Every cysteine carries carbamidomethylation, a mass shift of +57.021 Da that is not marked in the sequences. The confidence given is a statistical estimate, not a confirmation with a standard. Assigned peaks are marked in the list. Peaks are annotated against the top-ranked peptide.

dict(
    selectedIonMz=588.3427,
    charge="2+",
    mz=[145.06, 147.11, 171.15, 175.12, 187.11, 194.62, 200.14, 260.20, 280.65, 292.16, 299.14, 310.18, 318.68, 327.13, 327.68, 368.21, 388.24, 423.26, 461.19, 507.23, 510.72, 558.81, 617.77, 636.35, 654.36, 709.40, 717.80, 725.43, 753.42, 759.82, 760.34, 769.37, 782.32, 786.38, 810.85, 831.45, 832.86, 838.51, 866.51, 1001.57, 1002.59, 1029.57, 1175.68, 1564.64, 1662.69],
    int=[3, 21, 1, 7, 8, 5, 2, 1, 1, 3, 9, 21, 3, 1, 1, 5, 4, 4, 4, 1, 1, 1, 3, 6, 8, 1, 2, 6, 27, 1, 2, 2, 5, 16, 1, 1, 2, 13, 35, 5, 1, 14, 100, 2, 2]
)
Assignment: unidentified
Neutral mass: 1174.671 Da

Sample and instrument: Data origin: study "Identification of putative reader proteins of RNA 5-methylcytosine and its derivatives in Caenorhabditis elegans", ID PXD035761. The sample material stems from Caenorhabditis elegans. Sample details: material: whole worm lysate, RNA bait pulldown; time: gravid adult; medium: NGM plates with E. coli HB101. Protease used: trypsin. The instrument in this experiment was Q Exactive. Multiply charged fragments may be listed at their singly charged m/z, since the data were charge-deconvoluted.